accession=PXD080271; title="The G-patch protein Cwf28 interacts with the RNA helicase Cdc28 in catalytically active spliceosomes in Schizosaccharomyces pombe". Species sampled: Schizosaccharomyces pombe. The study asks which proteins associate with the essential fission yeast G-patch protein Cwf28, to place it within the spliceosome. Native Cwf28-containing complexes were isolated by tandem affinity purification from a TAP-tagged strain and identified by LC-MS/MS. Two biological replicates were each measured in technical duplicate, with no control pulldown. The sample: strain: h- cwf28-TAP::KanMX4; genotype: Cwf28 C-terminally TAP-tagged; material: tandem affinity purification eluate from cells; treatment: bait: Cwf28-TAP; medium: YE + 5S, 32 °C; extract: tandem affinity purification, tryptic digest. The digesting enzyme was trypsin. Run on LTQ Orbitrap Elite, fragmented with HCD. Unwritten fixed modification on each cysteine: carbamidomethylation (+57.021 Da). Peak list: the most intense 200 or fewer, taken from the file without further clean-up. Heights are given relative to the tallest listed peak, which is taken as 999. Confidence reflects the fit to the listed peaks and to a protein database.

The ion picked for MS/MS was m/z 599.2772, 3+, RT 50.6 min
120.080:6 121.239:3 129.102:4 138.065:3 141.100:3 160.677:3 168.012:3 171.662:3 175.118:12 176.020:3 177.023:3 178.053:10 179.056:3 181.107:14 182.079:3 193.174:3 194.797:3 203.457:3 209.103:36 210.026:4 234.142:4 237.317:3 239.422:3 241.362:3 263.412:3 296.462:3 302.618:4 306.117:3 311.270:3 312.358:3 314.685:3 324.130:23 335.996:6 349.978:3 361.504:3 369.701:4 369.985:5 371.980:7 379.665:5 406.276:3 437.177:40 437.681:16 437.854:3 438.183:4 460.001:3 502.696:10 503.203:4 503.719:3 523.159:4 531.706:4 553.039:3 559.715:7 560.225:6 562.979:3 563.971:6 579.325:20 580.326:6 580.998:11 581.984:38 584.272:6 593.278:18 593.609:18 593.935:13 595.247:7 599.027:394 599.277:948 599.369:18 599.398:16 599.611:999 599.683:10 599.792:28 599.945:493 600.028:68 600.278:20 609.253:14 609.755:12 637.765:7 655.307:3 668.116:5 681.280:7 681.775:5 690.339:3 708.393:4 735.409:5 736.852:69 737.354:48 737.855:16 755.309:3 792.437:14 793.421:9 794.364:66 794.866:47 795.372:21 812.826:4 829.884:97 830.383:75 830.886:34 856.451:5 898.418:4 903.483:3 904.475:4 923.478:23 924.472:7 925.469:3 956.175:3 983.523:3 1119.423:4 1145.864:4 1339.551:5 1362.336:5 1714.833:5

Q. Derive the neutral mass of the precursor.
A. 1794.810 Da, where the mass equals 3 times (m/z − 1.00728).

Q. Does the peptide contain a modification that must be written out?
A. No, none to report.

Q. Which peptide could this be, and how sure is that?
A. HADYRDDMGGVGSFLR (secure, 99%)

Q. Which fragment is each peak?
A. y1 +R at 175.118; y5 at 579.325; y7 +GV at 735.409; y8 +G at 792.437; y9 +M at 923.478; y13²⁺ at 736.852; y14²⁺ +D at 794.364; y15²⁺ +A at 829.884; b2 +HA at 209.103; b3 +D at 324.130; b6²⁺ +YRD at 379.665; b7²⁺ +D at 437.177; b8²⁺ +M at 502.696; b10²⁺ +GG at 559.715; b11²⁺ +V at 609.253; b12²⁺ +G at 637.765; b13²⁺ +S at 681.280; b3-H2O at 306.117; a2 at 181.107; precursor-H2O³⁺ at 593.278; precursor³⁺ at 599.277; precursor²⁺ at 898.418; immonium F at 120.080; b7²⁺ 13C at 437.681; b7²⁺ 13C2 at 438.183; y5 13C at 580.326; precursor-H2O³⁺ 13C at 593.609; precursor³⁺ 13C at 599.611; precursor³⁺ 13C2 at 599.945; precursor³⁺ 13C3 at 600.278; b11²⁺ 13C at 609.755; b13²⁺ 13C at 681.775; y13²⁺ 13C at 737.354; y13²⁺ 13C2 at 737.855; y14²⁺ 13C at 794.866; y14²⁺ 13C2 at 795.372; y15²⁺ 13C at 830.383; y15²⁺ 13C2 at 830.886